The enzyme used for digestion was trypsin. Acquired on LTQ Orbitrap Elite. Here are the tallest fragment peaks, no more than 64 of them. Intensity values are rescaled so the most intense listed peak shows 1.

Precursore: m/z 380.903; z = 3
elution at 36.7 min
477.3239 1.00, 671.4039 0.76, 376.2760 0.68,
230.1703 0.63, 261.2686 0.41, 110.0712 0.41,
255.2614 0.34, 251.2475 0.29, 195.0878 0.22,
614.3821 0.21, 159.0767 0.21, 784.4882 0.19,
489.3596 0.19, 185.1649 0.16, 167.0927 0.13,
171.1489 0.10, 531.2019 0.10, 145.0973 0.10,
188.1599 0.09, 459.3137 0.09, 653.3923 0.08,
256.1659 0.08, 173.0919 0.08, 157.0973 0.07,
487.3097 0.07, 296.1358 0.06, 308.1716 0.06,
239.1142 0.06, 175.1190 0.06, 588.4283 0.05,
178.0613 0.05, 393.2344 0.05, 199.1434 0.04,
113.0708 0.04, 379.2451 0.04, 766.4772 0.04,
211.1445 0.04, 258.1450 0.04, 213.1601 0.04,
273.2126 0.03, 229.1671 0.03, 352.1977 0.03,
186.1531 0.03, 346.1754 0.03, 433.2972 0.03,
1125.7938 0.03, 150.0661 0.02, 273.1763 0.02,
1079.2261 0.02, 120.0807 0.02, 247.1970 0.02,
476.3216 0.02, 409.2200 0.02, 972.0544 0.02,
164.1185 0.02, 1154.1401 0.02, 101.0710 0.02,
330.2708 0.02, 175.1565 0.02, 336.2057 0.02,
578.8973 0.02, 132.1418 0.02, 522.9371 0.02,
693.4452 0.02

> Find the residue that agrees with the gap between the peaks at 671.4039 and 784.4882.
gap=113.0843; residue=leucine or isoleucine (L/I); residue mass=113.0841

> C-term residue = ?
K, lysine.

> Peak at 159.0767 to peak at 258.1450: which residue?
The difference is 99.0683, which corresponds to valine (V), residue mass 99.0684.

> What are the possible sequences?
TGVVIGHTK[TMT6plex]
Match probability: 0.99

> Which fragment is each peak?
y1 +K[TMT6plex] = 376.2760, y2 +T = 477.3239, y3 +H = 614.3821, y4 +G = 671.4039, y4^2 = 336.2057, y5 +I = 784.4882, b2 +TG = 159.0767, b3 +V = 258.1450, y2-18 = 459.3137, y4-18 = 653.3923, y5-18 = 766.4772, int. GV = 157.0973, int. GH-28 = 167.0927, int. VV-28 = 171.1489, int. VI-28 = 185.1649, int. GH = 195.0878, int. VV = 199.1434, int. VI = 213.1601, int. HT = 239.1142, int. GVV = 256.1659, int. GHT = 296.1358, int. IGH = 308.1716, int. IGHT = 409.2200, imm H = 110.0712, whole tag = 230.1703

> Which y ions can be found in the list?
y1, y2, y3, y4 and y5.